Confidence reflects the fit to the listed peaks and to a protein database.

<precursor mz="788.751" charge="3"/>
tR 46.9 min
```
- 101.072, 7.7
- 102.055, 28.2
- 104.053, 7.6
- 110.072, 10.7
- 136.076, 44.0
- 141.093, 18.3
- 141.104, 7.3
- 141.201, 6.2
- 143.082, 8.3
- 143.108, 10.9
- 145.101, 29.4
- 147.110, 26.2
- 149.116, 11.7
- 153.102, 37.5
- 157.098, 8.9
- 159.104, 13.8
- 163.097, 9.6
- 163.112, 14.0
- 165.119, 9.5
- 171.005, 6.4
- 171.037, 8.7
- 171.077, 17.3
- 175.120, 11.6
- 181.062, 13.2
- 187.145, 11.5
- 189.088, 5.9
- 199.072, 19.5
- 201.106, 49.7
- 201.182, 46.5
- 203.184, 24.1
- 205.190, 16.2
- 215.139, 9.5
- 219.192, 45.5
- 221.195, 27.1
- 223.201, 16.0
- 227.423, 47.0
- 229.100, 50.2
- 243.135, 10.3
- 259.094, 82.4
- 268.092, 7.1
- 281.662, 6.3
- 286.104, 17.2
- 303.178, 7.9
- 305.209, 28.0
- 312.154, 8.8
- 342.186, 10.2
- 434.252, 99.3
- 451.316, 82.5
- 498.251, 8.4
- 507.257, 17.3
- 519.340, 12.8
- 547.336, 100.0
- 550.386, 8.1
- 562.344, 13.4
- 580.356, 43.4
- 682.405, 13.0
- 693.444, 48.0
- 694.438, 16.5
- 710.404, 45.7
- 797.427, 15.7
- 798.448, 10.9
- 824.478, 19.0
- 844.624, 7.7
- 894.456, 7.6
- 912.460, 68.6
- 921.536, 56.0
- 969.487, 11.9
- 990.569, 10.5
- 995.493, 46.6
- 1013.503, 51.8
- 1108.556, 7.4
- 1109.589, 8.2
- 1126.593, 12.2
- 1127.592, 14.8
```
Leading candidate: (itraq8)-EIYSDTLESTPMLEK(itraq8)
Match confidence: secure
PTMs: an iTRAQ 8-plex tag on the N-terminus and an iTRAQ 8-plex tag on K15; Share of listed intensity explained: 57%; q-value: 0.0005; Neutral mass: 2363.231 Da; Order not fixed by the main ion series: E8-T10
Matched peaks: y1 = 451.316, y2 = 580.356, y3 = 693.444, y4 = 824.478, y5 = 921.536, b1 = 434.252, b2 = 547.336, b3 = 710.404, b4 = 797.427, b5 = 912.460, b6 = 1013.503, b7 = 1126.593, y2-H2O = 562.344, b5-H2O = 894.456, b6-H2O = 995.493, b7-H2O = 1108.556, a2 = 519.340, a3 = 682.405, internal ST-H2O = 171.077, internal ST = 189.088, internal PM-CO = 201.106, internal TL = 215.139, internal PM = 229.100, internal LE = 243.135, Imm-E = 102.055, Imm-M = 104.053, Imm-Y = 136.076, tag ion = 305.209, b7 M+1 = 1127.592

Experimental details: organism=Capra hircus. Conditions of this sample: strain: Anhui white goat; material: ovary; itraq mix: prepubertal and pubertal ovaries. The protein sample was treated with trypsin for digestion. Run on Q Exactive HF.